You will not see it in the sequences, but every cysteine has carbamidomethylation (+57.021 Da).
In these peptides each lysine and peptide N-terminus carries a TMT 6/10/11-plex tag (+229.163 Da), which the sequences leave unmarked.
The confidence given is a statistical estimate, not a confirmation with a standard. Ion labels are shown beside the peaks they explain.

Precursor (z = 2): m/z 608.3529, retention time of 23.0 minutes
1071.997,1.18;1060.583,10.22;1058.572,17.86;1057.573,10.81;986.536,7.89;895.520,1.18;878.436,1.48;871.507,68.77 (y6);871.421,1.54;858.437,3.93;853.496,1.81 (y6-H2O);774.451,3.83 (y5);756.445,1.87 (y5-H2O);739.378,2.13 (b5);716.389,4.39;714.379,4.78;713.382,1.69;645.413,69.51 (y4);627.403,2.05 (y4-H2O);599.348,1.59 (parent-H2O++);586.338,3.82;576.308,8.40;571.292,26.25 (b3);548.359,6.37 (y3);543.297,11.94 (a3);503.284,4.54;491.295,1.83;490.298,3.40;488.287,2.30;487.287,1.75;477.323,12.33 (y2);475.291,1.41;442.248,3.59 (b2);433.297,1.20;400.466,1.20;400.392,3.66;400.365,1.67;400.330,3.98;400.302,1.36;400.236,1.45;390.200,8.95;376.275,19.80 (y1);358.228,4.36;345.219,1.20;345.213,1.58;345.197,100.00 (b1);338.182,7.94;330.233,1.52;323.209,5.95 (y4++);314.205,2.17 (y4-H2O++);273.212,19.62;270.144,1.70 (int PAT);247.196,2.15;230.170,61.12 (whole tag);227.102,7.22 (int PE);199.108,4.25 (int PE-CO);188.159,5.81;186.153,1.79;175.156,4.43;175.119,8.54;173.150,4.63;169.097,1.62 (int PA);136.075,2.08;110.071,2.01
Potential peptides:
  DPEPATK (99%)
PTMs: only the fixed ones
Intensity explained: 69%
Cleavages seen: 6 of 6
Source protein: ADP-ribosylation factor GTPase-activating protein 3 (Arfgap3, Q4KLN7)
Protein positions: 395-401
Neutral mass: 1214.691 Da
Stretches of unproven order: none

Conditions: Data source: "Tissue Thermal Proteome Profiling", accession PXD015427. This one is from Rattus norvegicus. The proteins were cleaved with trypsin. Spectra from Q Exactive, fragmentation method HCD.